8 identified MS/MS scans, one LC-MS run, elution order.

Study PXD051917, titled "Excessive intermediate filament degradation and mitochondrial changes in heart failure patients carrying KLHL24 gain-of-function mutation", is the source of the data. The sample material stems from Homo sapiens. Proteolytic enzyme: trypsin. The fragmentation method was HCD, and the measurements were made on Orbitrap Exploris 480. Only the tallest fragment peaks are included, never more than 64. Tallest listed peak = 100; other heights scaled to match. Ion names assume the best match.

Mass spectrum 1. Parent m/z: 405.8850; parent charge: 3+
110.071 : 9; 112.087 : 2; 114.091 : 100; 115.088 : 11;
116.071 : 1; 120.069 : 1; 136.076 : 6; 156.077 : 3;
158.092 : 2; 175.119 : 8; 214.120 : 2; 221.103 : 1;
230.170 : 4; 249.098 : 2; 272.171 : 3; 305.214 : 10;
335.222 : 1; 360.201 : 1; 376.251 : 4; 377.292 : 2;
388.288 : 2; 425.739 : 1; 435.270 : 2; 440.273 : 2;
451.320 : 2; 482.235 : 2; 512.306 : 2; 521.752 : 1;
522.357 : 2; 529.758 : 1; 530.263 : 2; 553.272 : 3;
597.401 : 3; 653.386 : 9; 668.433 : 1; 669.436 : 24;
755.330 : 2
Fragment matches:
- imm R-NH3, 112.087
- imm Y, 136.076
- y1-NH3, 158.092
- y1, 175.119
- cleaved tag, 305.214
- y4, 482.235
- y5, 553.272
- y7, 755.330
First choice: (+304.21)-RSDAGSYR
Match probability: 90%
Modified residues: a TMTpro tag on the N-terminus; Molecular formula: C44[13C]7H83N15[15N]2O17; Error: +0.3 ppm; Intensity explained: 15%; Stretches of unproven order: S2-D3, G5-Y7

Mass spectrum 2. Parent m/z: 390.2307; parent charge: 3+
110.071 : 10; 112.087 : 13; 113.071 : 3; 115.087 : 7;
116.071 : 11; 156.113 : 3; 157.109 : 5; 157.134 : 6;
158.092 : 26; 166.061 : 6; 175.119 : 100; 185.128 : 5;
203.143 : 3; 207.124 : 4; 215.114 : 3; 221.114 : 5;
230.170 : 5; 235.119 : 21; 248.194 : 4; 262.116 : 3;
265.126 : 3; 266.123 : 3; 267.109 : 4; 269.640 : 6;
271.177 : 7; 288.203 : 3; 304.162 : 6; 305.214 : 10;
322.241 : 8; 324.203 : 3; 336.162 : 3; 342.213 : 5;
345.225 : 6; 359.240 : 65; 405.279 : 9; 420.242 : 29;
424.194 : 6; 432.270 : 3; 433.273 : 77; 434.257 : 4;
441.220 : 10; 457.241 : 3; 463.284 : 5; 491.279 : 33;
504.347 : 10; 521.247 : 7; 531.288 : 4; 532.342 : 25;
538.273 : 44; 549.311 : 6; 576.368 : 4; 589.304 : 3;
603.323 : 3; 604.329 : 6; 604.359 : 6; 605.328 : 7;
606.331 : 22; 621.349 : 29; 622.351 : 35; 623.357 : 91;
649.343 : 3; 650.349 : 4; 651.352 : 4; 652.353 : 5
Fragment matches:
- imm H, 110.071
- imm R-NH3, 112.087
- y1-H2O, 157.109
- y1-NH3, 158.092
- y1, 175.119
- y3++, 221.114
- y4++, 269.640
- y2, 304.162
- cleaved tag, 305.214
- a1, 405.279
- y3-NH3, 424.194
- b1, 433.273
- y3, 441.220
- a2, 504.347
- y4-NH3, 521.247
- b2, 532.342
- y4, 538.273
First choice: (+304.21)-QVVPHER
Match probability: 99%
Modified residues: a TMTpro tag on the N-terminus; Molecular formula: C45[13C]7H86N14[15N]2O14; Error: +1.5 ppm; Intensity explained: 42%; Stretches of unproven order: none

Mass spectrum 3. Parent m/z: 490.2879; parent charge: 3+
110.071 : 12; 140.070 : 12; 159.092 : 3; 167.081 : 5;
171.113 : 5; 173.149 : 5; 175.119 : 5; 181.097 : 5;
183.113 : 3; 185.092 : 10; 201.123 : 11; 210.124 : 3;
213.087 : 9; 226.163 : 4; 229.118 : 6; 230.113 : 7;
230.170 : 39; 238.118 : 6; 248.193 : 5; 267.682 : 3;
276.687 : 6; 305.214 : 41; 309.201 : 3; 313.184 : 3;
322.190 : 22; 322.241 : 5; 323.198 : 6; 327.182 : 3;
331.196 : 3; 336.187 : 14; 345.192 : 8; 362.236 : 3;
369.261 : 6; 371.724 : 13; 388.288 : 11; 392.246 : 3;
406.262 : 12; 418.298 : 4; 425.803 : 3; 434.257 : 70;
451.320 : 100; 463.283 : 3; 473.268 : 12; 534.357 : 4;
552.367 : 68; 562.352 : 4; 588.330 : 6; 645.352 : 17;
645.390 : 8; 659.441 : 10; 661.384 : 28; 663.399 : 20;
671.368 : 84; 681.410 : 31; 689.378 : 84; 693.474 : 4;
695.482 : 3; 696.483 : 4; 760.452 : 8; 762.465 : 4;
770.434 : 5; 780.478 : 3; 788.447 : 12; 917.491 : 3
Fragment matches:
- internal TV-H2O, 183.113
- internal TV, 201.123
- y1++, 226.163
- internal VE, 229.118
- y2-H2O++, 267.682
- y2++, 276.687
- cleaved tag, 305.214
- a1, 406.262
- b1, 434.257
- y1, 451.320
- a2, 463.283
- b2-H2O, 473.268
- y2-H2O, 534.357
- y2, 552.367
- b3, 588.330
- a4, 661.384
- y3-H2O, 663.399
- b4-H2O, 671.368
- y3, 681.410
- b4, 689.378
- a5, 760.452
- y4-H2O, 762.465
- b5-H2O, 770.434
- y4, 780.478
- b5, 788.447
- b6, 917.491
First choice: (+304.21)-EGPTVETK(+304.21)
Match probability: 99%
Modified residues: a TMTpro tag on the N-terminus and a TMTpro tag on K8; Molecular formula: C52[13C]14H111N11[15N]4O21; Error: -0.8 ppm; Intensity explained: 68%; Stretches of unproven order: G2-P3

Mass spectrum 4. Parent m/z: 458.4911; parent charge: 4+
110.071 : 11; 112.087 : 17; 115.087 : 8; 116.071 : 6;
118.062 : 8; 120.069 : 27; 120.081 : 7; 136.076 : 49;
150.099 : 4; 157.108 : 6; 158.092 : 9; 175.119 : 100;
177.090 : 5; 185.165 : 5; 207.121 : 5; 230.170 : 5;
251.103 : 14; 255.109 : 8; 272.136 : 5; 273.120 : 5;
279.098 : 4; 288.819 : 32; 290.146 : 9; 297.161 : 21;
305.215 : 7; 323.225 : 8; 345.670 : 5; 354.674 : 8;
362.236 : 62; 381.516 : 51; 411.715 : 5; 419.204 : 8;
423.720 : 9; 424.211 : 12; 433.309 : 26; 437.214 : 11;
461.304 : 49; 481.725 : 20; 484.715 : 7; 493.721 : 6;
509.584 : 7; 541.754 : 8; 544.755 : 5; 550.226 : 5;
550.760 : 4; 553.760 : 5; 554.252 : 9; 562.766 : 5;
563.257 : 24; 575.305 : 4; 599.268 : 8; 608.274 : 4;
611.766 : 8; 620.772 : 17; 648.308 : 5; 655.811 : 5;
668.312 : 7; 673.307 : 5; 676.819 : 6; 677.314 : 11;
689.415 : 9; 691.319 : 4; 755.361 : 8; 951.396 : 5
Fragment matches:
- imm R-NH3, 112.087
- imm F, 120.081
- imm Y, 136.076
- y1-H2O, 157.108
- y1-NH3, 158.092
- y1, 175.119
- internal DY-CO, 251.103
- y2-H2O, 272.136
- y2-NH3, 273.120
- internal DY, 279.098
- y6+++, 288.819
- y2, 290.146
- y4++, 297.161
- cleaved tag, 305.215
- y5-H2O++, 345.670
- y5++, 354.674
- b1, 362.236
- y8+++, 381.516
- y3-H2O, 419.204
- y6-H2O++, 423.720
- y6-NH3++, 424.211
- a2, 433.309
- y3, 437.214
- b2, 461.304
- y7-NH3++, 481.725
- internal DYDR, 550.226
- y8-H2O++, 562.766
- y8-NH3++, 563.257
- y4-H2O, 575.305
- y9-NH3++, 620.772
- y10-H2O++, 676.819
- y10-NH3++, 677.314
- b4, 689.415
- y5-NH3, 691.319
First choice: (+304.21)-GVIDYDRDRFDR
Match probability: 99%
Modified residues: a TMTpro tag on the N-terminus; Molecular formula: C73[13C]7H124N22[15N]2O25; Error: +0.4 ppm; Intensity explained: 75%; Stretches of unproven order: I3-D4, Y5-D6

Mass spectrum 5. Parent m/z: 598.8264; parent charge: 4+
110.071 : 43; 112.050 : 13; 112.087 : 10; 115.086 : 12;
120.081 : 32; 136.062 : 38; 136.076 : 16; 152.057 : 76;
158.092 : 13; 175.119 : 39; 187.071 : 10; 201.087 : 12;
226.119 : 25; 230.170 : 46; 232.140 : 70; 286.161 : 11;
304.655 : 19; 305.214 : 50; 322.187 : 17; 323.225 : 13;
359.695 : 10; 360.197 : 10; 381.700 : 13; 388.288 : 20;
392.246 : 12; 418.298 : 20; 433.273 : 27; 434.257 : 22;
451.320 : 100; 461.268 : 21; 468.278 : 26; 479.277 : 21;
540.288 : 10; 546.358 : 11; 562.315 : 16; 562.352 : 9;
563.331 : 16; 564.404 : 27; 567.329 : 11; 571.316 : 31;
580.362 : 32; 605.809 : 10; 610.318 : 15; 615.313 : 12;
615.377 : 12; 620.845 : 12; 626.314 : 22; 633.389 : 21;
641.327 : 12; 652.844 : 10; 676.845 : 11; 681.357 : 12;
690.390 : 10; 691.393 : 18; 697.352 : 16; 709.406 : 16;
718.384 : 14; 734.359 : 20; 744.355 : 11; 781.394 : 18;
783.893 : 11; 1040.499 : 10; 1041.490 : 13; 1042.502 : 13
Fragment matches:
- cleaved tag, 305.214
- b1, 433.273
- y1, 451.320
- y2-H2O, 562.352
- b4++, 563.331
- y2, 580.362
- b5++, 620.845
- y3-H2O, 691.393
- y3, 709.406
First choice: (+304.21)-QMEK(+304.21)DNSELEEK(+304.21)
Match probability: 98%
Modified residues: a TMTpro tag on the N-terminus, a TMTpro tag on K4 and a TMTpro tag on K12; Molecular formula: C83[13C]21H173N19[15N]6O35S; Error: -0.3 ppm; Intensity explained: 21%; Stretches of unproven order: M2-K4, N6-L9

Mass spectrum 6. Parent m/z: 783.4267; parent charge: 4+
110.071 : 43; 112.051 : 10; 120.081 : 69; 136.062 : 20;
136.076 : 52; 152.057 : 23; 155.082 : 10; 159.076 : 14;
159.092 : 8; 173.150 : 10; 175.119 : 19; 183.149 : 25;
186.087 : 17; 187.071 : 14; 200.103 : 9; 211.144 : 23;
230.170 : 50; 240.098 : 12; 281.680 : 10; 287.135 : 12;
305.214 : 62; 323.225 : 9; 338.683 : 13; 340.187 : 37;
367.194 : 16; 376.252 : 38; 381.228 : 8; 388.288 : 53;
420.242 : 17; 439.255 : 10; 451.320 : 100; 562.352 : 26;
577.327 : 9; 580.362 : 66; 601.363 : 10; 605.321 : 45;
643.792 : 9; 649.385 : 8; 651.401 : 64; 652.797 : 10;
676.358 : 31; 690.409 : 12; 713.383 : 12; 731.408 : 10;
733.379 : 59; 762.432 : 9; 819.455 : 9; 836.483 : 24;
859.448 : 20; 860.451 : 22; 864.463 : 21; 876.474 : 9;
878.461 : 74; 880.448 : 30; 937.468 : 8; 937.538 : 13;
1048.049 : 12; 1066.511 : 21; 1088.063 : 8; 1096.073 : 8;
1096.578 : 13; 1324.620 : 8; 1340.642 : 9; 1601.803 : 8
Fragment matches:
- imm F, 120.081
- internal TG, 159.076
- internal PL-CO, 183.149
- internal GQ, 186.087
- internal GE, 187.071
- internal QA, 200.103
- internal PL, 211.144
- y2-H2O++, 281.680
- internal TGQ, 287.135
- cleaved tag, 305.214
- internal PLE, 340.187
- y4-H2O++, 381.228
- b1, 420.242
- internal PLEV, 439.255
- y1, 451.320
- y2-H2O, 562.352
- a3, 577.327
- y2, 580.362
- b3, 605.321
- y3, 651.401
- b4, 676.358
- internal QEK(+304.21), 690.409
- b5, 733.379
- y4-NH3, 762.432
- y5-NH3, 819.455
- y5, 836.483
- b11++, 878.461
- b6, 880.448
- b7, 937.468
- b14++, 1048.049
- b8, 1066.511
First choice: (+304.21)-DGQAGFGEQEK(+304.21)PLEVTGQAEK(+304.21)
Match probability: 99%
Modified residues: a TMTpro tag on the N-terminus, a TMTpro tag on K11 and a TMTpro tag on K21; Molecular formula: C118[13C]21H223N29[15N]6O45; Error: +0.4 ppm; Intensity explained: 61%; Stretches of unproven order: G2-Q3, Q9-K11, P12-E14, V15-T16, G17-Q18

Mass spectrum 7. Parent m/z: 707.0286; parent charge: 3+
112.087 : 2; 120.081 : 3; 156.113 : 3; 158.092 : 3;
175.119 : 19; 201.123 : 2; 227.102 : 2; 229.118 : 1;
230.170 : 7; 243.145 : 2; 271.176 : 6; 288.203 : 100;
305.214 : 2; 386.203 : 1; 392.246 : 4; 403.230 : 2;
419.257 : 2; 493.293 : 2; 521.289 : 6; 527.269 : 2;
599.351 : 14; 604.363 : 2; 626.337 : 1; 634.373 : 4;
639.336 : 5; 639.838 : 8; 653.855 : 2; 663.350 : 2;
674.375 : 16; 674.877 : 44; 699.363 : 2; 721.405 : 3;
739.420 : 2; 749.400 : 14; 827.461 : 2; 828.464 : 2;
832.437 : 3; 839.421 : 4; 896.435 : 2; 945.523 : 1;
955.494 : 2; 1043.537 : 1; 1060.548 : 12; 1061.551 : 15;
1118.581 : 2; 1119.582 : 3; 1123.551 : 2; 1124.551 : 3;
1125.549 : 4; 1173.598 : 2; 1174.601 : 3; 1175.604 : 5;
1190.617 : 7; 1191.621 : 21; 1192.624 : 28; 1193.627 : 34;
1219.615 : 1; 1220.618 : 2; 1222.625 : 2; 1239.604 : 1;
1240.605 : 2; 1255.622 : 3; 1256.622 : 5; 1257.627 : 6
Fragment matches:
- imm R-NH3, 112.087
- imm F, 120.081
- y1-NH3, 158.092
- y1, 175.119
- cleaved tag, 305.214
- b1, 419.257
- y4, 527.269
- y5, 626.337
- y6-H2O, 721.405
- y6, 739.420
- b5, 839.421
- y8, 955.494
First choice: (+304.21)-NFGTDPEVTDLVHNTR
Match probability: 90%
Modified residues: a TMTpro tag on the N-terminus; Molecular formula: C85[13C]7H144N24[15N]2O31; Error: -1.3 ppm; Intensity explained: 10%; Stretches of unproven order: F2-D5, P6-V8, T9-D10, H13-T15

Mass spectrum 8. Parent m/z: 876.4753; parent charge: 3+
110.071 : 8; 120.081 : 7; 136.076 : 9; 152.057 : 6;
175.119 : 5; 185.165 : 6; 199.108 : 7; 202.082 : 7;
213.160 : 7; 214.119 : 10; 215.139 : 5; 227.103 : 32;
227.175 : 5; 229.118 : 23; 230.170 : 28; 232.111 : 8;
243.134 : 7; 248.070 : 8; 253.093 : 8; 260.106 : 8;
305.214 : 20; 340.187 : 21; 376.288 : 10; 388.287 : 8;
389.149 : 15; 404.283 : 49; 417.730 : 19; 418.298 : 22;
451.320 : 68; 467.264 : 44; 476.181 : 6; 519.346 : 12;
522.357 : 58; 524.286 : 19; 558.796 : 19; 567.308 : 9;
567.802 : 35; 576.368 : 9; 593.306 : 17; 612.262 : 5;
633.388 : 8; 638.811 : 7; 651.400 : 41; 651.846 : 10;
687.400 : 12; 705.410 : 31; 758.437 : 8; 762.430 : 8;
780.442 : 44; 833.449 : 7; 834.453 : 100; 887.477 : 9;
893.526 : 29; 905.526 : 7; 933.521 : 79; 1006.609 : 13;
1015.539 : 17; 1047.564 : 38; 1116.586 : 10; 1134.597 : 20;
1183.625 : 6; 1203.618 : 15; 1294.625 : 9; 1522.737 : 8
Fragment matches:
- internal VL-CO, 185.165
- internal NS, 202.082
- internal VL, 213.160
- internal VN, 214.119
- internal LE-CO, 215.139
- internal LL, 227.175
- internal EV, 229.118
- internal C(+57.02)V-CO, 232.111
- internal LE, 243.134
- internal SC(+57.02), 248.070
- internal C(+57.02)V, 260.106
- cleaved tag, 305.214
- internal C(+57.02)VE, 389.149
- b1, 418.298
- y1, 451.320
- internal SC(+57.02)VE, 476.181
- b2, 519.346
- y2, 522.357
- b3, 576.368
- y3-H2O, 633.388
- y3, 651.400
- b4-H2O, 687.400
- b4, 705.410
- y4-H2O, 762.430
- y4, 780.442
- b5, 834.453
- y5, 893.526
- a6, 905.526
- b6, 933.521
- y6, 1006.609
- b7, 1047.564
- b8-H2O, 1116.586
- b8, 1134.597
- b9, 1294.625
- b11, 1522.737
First choice: (+304.21)-LTGEEVNSC(+57.02)VEVLLEEAK(+304.21)
Match probability: 99%
Modified residues: a TMTpro tag on the N-terminus, carbamidomethylation on C9 and a TMTpro tag on K18; Molecular formula: C101[13C]14H193N23[15N]4O39S; Error: +0.8 ppm; Intensity explained: 63%; Stretches of unproven order: V10-E11